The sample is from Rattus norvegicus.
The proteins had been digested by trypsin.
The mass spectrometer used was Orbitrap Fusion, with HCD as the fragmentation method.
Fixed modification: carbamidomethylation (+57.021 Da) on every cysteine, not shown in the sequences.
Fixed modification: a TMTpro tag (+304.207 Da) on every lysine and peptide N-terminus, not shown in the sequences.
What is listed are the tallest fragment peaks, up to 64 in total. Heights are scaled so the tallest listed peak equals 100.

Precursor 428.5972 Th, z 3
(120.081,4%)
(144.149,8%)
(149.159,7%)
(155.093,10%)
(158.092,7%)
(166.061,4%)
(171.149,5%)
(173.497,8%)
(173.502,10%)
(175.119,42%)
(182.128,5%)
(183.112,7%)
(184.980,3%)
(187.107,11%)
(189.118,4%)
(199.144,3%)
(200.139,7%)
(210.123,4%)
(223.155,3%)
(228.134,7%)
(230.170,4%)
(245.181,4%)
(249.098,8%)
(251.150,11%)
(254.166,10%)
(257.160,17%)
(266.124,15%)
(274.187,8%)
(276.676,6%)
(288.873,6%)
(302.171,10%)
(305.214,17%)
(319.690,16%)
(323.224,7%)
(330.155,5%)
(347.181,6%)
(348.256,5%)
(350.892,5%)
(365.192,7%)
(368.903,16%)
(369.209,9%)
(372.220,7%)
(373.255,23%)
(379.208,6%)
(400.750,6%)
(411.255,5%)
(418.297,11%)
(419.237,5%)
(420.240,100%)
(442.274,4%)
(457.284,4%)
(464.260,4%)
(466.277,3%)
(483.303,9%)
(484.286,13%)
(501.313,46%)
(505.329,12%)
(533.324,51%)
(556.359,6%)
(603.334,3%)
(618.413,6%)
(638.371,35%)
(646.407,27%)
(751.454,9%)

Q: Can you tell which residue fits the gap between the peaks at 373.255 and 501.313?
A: Gap 128.058: glutamine (Q), residue mass 128.059.

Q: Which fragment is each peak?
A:
175.12 y1
274.19 y2
373.26 y3
501.31 y4
638.37 y5
319.69 y5²⁺
751.45 y6
420.24 b1
533.32 b2
646.41 b3
158.09 y1-NH3
257.16 y2-NH3
483.30 y4-H2O
484.29 y4-NH3
505.33 a2
618.41 a3
171.15 internal-VV-CO
199.14 internal-VV
200.14 internal-QV-CO
223.16 internal-LH-CO
228.13 internal-QV
251.15 internal-LH
266.12 internal-HQ
365.19 internal-HQV
379.21 internal-LHQ
464.26 internal-HQVV
305.21 whole tag

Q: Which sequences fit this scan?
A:
* DILHQVVR, near certain, 99%

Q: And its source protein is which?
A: Family with sequence similarity 135, member B (Fam135b, F1LZ91), residues 710 to 717.

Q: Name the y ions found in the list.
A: y1, y2, y3, y4, y5 and y6.